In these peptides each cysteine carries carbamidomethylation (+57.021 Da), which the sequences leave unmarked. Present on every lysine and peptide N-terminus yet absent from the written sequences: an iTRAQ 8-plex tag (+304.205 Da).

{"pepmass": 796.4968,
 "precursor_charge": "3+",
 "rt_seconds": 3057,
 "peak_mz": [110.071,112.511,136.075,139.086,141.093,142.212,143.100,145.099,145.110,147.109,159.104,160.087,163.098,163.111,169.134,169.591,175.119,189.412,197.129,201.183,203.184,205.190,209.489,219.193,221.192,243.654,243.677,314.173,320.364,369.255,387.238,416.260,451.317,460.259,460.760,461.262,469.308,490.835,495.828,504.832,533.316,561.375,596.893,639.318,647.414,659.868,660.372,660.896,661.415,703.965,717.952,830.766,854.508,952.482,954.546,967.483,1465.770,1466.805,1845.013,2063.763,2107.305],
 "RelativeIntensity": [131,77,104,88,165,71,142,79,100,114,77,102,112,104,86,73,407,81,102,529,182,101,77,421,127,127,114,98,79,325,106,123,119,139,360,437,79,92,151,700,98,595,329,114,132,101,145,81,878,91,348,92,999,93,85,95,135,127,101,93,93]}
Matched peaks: 175.119 is y1 +R, 416.260 is y4 +AVA, 854.508 is y8, 369.255 is b1++ +K, 469.308 is b3++ +IS, 504.832 is b4++ +A, 561.375 is b5++ +I, 596.893 is b6++ +A, 661.415 is b7++ +E, 717.952 is b8++ +L, 495.828 is b4-H2O++, 169.134 is int(VP-CO), 197.129 is int(VP)
Peptide: KISAIAELVPVLEAVAR
Est. probability: 99%
Mass error: -3.6 ppm | Backbone bonds with an ion: 10 of 16 | Protein: Chaperonin GroEL (groEL2, B0JMZ9) | Residues: 224-240 | Organism: Microcystis aeruginosa

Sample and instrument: Organism(s): Microcystis aeruginosa. Recorded for this sample: strain: FACHB-905; material: cells; medium: BG-11 with varied phosphorus; time: 7 days; mixed conditions: phosphorus 5.4 mg/L (2 replicates), 0.054 mg/L (3 replicates), 0 mg/L (3 replicates); fraction: SCX fraction 10. Cleavage enzyme: trypsin. Recorded with HCD fragmentation (instrument: Q Exactive HF).